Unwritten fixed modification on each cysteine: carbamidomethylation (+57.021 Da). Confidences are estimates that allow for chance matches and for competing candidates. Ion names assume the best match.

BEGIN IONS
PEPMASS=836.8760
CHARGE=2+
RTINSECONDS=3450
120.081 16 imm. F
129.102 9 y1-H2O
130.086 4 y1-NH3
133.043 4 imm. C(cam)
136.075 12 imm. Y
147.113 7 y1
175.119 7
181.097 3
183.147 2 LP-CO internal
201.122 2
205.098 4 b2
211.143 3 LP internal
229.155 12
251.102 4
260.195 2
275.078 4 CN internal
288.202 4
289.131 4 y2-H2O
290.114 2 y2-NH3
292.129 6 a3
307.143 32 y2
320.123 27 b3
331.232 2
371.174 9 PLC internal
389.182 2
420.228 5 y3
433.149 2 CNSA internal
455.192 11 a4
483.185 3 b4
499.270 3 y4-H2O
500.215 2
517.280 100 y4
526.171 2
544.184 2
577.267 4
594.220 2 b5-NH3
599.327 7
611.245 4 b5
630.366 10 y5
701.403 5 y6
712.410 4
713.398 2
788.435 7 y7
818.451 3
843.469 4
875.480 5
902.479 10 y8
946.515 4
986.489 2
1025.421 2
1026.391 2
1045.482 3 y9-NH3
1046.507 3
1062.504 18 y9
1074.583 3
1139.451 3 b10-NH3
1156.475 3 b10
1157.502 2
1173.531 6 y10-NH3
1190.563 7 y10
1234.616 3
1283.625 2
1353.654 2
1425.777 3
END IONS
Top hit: FGDYQCNSALPLCK (confident)
Calculated monoisotopic mass: 1671.7385 Da
Mass error: -0.6 ppm
Residues the ladder does not order: F1-G2

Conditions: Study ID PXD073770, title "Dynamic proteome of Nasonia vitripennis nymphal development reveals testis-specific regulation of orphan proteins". Species: Nasonia vitripennis. Protease used: trypsin. The instrument was Q Exactive HF.